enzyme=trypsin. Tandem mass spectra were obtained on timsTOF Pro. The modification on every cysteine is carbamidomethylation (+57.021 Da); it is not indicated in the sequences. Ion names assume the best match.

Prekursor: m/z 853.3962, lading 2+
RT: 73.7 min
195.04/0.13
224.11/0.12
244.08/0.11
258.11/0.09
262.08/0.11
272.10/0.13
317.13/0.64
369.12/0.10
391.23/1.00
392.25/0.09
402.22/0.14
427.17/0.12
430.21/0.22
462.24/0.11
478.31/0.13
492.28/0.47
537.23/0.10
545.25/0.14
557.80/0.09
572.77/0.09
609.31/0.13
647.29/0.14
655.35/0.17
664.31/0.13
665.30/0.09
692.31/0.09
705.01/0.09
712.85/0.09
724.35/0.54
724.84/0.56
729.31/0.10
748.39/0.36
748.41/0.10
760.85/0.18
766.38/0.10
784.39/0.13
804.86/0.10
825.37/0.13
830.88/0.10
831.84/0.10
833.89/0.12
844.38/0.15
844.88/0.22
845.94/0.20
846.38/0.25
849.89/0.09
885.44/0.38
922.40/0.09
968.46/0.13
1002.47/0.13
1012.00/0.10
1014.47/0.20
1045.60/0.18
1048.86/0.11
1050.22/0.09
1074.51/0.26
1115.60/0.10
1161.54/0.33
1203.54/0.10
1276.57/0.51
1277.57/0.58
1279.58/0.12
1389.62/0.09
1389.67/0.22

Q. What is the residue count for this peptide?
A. Residue count: 14.

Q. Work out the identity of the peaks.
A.
- 317.13: b3
- 391.23: y3
- 430.21: b4
- 492.28: y4
- 545.25: b5
- 572.77: y9-17^2+
- 655.35: y5
- 692.31: b6
- 760.85: y12^2+
- 766.38: y6-18
- 784.39: y6
- 844.38: precursor-18^2+
- 844.88: precursor-17^2+
- 885.44: y7
- 922.40: b8
- 1014.47: y8
- 1161.54: y9
- 1276.57: y10
- 1277.57: y10 isotope
- 1389.67: y11

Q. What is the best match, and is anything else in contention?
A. GQMLS(fo)FETEYTPFK - probable

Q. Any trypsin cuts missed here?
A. Zero.

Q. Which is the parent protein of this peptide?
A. Uncharacterized protein (EDS130_LOCUS19925, A0A814P037, Adineta ricciae), residues 247 to 260 (shared; other genes: 1).

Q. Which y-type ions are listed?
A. y3, y4, y5, y6, y7, y8, y9, y10, y11 and y12.